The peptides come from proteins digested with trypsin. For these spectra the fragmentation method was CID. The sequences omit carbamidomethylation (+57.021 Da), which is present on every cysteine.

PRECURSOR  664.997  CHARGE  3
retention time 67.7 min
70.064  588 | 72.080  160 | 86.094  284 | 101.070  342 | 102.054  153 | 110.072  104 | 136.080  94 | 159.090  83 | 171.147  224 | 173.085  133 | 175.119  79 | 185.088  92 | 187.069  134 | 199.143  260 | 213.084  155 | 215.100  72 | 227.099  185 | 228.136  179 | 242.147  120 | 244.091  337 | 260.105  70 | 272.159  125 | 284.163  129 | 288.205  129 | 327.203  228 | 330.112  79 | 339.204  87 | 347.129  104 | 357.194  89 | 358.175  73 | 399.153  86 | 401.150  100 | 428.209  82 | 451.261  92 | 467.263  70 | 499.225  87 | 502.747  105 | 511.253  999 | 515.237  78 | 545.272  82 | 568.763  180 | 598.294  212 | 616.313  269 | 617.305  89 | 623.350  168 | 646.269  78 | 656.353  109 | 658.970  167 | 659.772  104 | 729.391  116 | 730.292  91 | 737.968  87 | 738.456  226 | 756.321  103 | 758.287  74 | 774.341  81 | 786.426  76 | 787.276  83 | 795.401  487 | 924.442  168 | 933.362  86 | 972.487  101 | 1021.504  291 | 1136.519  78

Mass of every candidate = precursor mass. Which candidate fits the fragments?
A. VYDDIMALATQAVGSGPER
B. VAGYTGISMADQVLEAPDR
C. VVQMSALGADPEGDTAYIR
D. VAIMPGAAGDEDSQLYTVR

Option C. How many b and y ions match? 2 for A, 2 for B, 17 for C and 1 for D.

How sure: confident
Assigned peaks:
mz,ion
70.06,P immonium
72.08,V immonium
86.09,L/I immonium
101.07,Q immonium
102.05,E immonium
171.15,a2
175.12,y1
199.14,b2
228.14,int. VQ
244.09,int. GAD
260.11,int. QM
272.16,int. SAL
288.21,y2
327.20,b3
399.15,int. DPEG
451.26,y3
502.75,y9-NH3^2
511.25,y9^2
545.27,b5
568.76,y10^2
598.29,b6-H2O
616.31,b6
623.35,y5
729.39,b7
786.43,b8
795.40,y7
924.44,y8
972.49,b10
1021.50,y9
1136.52,y10